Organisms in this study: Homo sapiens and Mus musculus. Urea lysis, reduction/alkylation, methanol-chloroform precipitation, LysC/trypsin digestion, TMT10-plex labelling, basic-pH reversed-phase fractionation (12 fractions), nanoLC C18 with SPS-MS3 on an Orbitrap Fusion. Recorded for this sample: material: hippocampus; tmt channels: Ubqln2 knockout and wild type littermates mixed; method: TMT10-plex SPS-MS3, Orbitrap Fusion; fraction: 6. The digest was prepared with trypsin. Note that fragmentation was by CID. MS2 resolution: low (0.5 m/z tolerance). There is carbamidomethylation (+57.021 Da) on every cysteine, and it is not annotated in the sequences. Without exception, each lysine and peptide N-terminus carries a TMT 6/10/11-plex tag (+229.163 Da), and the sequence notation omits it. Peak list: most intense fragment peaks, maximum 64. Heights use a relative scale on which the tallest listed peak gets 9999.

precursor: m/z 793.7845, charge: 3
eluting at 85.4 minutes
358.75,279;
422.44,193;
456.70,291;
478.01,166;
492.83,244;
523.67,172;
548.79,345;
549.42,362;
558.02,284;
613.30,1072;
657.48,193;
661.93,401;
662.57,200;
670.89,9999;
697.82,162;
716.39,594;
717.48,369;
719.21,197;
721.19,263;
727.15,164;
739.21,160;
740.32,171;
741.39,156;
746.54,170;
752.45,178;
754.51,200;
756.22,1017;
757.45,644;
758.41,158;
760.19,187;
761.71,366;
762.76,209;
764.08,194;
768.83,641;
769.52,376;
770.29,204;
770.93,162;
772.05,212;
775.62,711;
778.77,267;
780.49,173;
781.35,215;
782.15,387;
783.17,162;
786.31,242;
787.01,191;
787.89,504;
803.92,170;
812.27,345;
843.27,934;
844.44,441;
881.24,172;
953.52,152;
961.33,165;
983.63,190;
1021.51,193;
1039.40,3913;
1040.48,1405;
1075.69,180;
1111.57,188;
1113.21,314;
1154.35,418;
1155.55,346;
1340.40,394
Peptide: KEPVANQDPVSPSLVQGR
Certainty: 0.99
Formula: C98[13C]8H177N27[15N]2O32 | Precursor mass error: -0.3 ppm | Cleavages seen: 6 of 17 | Precursor neutral mass: 2378.332 Da | Order not fixed by the main ion series: K1-E2, P3-V4, A5-Q7, P9-V10, P12-R18
Fragment matches: 670.89 is b_8++; 1039.40 is y_10+; 1040.48 is y_10+ 13C; 613.30 is b_7++; 756.22 is y_7+; 843.27 is y_8+; 768.83 is b_10++; 716.39 is b_2+; 787.89 is precursor-H2O+++; 844.44 is y_8+ 13C; 1154.35 is y_11+; 1340.40 is b_8+; 812.27 is b_11++; 456.70 is b_4++; 358.75 is b_2++